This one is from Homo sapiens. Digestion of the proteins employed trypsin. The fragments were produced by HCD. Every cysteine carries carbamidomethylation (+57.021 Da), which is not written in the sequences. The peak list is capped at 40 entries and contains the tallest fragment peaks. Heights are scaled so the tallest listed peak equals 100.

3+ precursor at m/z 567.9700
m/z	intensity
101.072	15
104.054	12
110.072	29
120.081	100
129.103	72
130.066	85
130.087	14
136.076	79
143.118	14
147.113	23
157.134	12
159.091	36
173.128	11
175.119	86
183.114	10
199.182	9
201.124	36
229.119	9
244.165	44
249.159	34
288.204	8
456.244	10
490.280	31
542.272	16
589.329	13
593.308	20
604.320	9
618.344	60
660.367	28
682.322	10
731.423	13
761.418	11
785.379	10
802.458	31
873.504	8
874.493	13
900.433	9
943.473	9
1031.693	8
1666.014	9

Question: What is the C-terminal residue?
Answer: Arginine, R.

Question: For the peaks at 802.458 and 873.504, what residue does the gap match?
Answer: A difference of 71.046 is observed; it matches alanine (A), residue mass 71.037.

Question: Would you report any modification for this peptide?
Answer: No, none to report.

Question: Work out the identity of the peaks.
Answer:
m/z 175.119: y1
m/z 288.204: y2
m/z 490.280: y4
m/z 618.344: y5
m/z 731.423: y6
m/z 802.458: y7
m/z 873.504: y8
m/z 542.272: b4
m/z 900.433: b7
m/z 101.072: a1
m/z 104.054: M immonium
m/z 159.091: W immonium

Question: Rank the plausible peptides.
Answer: QRQEWTAAIQMAIR - fairly confident

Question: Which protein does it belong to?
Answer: Differentially expressed in FDCP 6 homolog (DEF6, Q9H4E7), residues 299 to 312.

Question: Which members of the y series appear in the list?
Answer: y1, y2, y4, y5, y6, y7 and y8.

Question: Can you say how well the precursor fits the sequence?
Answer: From the calculated m/z, 567.9666, an error of +5.9 ppm follows.